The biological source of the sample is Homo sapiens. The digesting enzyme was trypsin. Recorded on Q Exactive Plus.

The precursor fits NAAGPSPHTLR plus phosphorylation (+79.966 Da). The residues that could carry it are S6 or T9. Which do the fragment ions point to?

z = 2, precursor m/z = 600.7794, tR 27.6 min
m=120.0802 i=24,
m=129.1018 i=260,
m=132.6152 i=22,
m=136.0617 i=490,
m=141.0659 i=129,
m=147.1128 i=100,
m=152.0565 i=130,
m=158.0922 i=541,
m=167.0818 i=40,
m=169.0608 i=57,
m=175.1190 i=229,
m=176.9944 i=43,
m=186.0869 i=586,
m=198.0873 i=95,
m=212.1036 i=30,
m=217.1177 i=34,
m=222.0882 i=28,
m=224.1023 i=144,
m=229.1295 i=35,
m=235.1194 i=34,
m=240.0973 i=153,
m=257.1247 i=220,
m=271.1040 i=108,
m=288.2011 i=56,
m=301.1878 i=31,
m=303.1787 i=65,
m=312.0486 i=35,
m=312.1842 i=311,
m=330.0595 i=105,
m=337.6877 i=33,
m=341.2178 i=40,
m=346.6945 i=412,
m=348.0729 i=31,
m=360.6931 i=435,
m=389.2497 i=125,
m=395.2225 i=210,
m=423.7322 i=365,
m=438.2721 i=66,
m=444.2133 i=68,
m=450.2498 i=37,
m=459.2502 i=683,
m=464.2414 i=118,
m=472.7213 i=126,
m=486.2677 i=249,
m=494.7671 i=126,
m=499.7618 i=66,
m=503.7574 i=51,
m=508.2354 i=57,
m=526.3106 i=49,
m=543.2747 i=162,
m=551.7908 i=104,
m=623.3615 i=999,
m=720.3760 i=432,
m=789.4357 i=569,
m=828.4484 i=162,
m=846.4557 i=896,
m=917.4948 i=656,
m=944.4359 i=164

The evidence from y(5) 2+ at 312.1842, y(3) at 389.2497 and y(5) at 623.3615 fits S6 and not T9. The modified residue is S6: NAAGPS(+79.97)PHTLR.

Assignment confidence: 0.99
Fragment assignments: y(5) 623.3615 | y(8)-H3PO4 846.4557 | y(9)-H3PO4 2+ 459.2502 | y(9)-H3PO4 917.4948 | b(2) 186.0869 | y(7)-H3PO4 789.4357 | a(2) 158.0922 | y(6)-H3PO4 2+ 346.6945 | y(8)-H3PO4 2+ 423.7322 | y(5) 2+ 312.1842 | y(1) 175.1190 | b(3) 257.1247 | y(7)-H3PO4 2+ 395.2225 | y(8) 944.4359 | b(3)-NH3 240.0973 | y(8) 2+ 472.7213 | y(10)-H3PO4 2+ 494.7671 | y(3) 389.2497 | precursor-H3PO4 2+ 551.7908 | y(7) 2+ 444.2133 | y(5)-H2O 2+ 303.1787 | b(2)-NH3 169.0608 | y(9) 2+ 508.2354 | y(2) 288.2011 | y(4) 526.3106 | a(3) 229.1295 | internal PH 235.1194